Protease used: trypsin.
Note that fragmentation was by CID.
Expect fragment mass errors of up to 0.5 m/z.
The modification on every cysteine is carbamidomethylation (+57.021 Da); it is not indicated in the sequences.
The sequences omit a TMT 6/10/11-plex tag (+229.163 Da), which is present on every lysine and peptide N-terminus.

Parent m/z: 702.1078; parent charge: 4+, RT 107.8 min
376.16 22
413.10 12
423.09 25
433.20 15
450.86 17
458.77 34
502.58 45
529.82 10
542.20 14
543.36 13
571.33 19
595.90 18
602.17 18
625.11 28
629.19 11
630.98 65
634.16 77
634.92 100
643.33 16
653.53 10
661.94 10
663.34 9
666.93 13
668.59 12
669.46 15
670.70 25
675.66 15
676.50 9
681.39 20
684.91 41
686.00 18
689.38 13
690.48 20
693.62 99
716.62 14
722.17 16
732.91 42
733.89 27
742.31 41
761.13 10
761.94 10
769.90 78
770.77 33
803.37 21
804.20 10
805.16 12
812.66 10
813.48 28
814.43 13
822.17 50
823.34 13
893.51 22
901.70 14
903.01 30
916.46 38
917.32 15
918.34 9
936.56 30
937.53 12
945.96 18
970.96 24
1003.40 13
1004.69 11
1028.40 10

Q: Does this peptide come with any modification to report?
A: No, none to report.

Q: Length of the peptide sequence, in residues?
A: The peptide is 20 residues long.

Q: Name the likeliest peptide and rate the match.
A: LNSVCISCCNTPLCNGPRPK (near certain, 99%)

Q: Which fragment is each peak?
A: 376.16 y1+, 629.19 y3+, 684.91 y10++, 742.31 y11++, 822.17 y12++, 630.98 y14+++, 643.33 b4+, 803.37 b5+, 916.46 b6+, 769.90 b11++, 804.20 b5+ isotope, 917.32 b6+ isotope